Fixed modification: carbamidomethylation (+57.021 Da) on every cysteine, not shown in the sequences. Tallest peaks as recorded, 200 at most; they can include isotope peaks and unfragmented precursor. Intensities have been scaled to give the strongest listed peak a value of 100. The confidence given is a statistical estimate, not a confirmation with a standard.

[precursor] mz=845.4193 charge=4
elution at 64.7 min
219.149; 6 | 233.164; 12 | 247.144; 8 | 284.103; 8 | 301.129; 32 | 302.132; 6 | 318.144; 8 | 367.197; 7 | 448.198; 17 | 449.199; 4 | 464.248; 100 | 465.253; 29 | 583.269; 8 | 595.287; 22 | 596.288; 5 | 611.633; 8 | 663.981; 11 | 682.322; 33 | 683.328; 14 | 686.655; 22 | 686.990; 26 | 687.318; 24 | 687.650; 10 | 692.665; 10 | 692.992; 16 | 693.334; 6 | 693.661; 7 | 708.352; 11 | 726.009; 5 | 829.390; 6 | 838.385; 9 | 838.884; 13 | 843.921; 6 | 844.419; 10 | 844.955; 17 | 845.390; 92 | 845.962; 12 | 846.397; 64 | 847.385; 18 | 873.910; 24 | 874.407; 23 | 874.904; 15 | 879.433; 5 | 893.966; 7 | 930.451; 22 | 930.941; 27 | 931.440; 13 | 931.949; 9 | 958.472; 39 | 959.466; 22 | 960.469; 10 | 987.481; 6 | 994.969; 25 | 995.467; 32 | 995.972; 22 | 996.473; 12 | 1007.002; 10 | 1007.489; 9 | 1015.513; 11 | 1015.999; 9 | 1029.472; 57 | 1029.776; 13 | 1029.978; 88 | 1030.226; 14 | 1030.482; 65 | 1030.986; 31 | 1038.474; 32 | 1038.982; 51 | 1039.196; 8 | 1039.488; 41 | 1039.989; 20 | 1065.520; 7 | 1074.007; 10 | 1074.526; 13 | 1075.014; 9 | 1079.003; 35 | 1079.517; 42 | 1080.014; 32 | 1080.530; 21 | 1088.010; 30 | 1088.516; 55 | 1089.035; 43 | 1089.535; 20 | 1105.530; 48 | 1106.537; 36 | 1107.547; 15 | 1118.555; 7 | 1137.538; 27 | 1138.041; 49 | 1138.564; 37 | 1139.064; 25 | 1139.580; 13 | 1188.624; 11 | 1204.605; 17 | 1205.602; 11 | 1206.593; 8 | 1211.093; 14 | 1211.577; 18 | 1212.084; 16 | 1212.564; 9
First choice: YHFFLYKHTHEGDALESVVFIYSMPGYK
Confidence: 0.90
Modifications: none
Molecular formula: C162H224N36O42S
Mass error: +7.7 ppm
Matched intensity: 59%
Bonds covered: 15 of 27
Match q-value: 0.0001
From protein: Twinfilin-2 (Twf2, Q9Z0P5)
Measured neutral mass: 3377.648 Da
Fragment ions:
int VF-CO: 219.149
int VF: 247.144
b2: 301.129
b2+i: 302.132
int PGY: 318.144
y3: 367.197
b3: 448.198
b3+i: 449.199
y4: 464.248
y4+i: 465.253
y5: 595.287
y5+i: 596.288
y6: 682.322
y6+i: 683.328
b17³⁺: 692.665
b5: 708.352
b13-H2O²⁺: 829.390
b13²⁺: 838.385
b13²⁺+i: 838.884
b14²⁺: 873.910
b14²⁺+i: 874.407
b14²⁺+2i: 874.904
b15²⁺: 930.451
y8: 958.472
b16²⁺: 994.969
b16²⁺+i: 995.467
b16²⁺+2i: 995.972
b16²⁺+3i: 996.473
b17-H2O²⁺: 1029.472
b17-NH3²⁺: 1029.978
b17-NH3²⁺+i: 1030.482
b17-NH3²⁺+2i: 1030.986
b17²⁺: 1038.474
b17²⁺+i: 1038.982
b17²⁺+2i: 1039.488
b17²⁺+3i: 1039.989
b18-H2O²⁺: 1079.003
b18²⁺: 1088.010
y9-NH3: 1088.516
y9: 1105.530
y9+i: 1106.537
y9+2i: 1107.547
b8-H2O: 1118.555
b19²⁺: 1137.538
b19²⁺+i: 1138.041
y10: 1204.605
y10+i: 1205.602
b20²⁺: 1211.093

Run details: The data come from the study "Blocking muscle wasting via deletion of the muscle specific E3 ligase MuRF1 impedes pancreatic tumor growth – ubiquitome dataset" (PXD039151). Sample origin: Mus musculus. The study asks whether the muscle-specific E3 ubiquitin ligase MuRF1 is required for muscle wasting caused by pancreatic cancer. Wild-type and MuRF1 knockout mice received orthotopic KPC pancreatic tumor cells or saline (sham), and tibialis anterior muscles were collected over tumor progression. This dataset covers the ubiquitinome, measured on pooled muscle samples per group. Sample details: material: tibialis anterior muscle (pooled); extract: diGly (K-ε-GG) ubiquitin remnant peptide enrichment. Protease for the digest: trypsin. Setup: Orbitrap Fusion Lumos, HCD.